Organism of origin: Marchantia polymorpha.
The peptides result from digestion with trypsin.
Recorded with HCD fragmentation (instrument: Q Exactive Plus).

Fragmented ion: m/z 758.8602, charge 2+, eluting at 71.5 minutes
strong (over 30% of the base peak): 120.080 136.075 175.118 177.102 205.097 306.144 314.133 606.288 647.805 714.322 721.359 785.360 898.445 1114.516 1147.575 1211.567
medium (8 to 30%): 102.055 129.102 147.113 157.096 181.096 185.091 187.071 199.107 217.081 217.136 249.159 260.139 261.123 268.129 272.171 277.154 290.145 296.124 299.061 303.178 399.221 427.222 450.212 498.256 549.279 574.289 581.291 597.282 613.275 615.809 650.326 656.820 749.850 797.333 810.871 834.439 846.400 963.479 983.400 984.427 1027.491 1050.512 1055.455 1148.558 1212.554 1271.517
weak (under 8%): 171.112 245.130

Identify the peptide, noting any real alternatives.
GFTPSELATYM[Oxidation]QR
Confidence: 99%

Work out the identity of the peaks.
102.055 is immonium E, 120.080 is immonium F, 136.075 is immonium Y, 157.096 is internal-PS-CO, 171.112 is internal-TP-CO, 175.118 is y1+, 177.102 is a2+, 181.096 is internal-TP-H2O, 185.091 is internal-PS, 199.107 is internal-TP, 205.097 is b2+, 217.081 is internal-SE, 296.124 is internal-PSE-H2O, 303.178 is y2+, 306.144 is b3+, 314.133 is internal-PSE, 450.212 is y3+, 498.256 is internal-PSELA, 549.279 is y4-CH4SO+, 574.289 is y10-CH4SO++, 597.282 is y10-H2O++, 606.288 is y10++, 613.275 is y4+, 647.805 is y11-H2O++, 650.326 is y5-CH4SO+, 714.322 is y5+, 721.359 is y6-CH4SO+, 749.850 is parent-H2O++, 785.360 is y6+, 834.439 is y7-CH4SO+, 898.445 is y7+, 1027.491 is y8+, 1050.512 is y9-CH4SO+, 1114.516 is y9+, 1147.575 is y10-CH4SO+, 1211.567 is y10+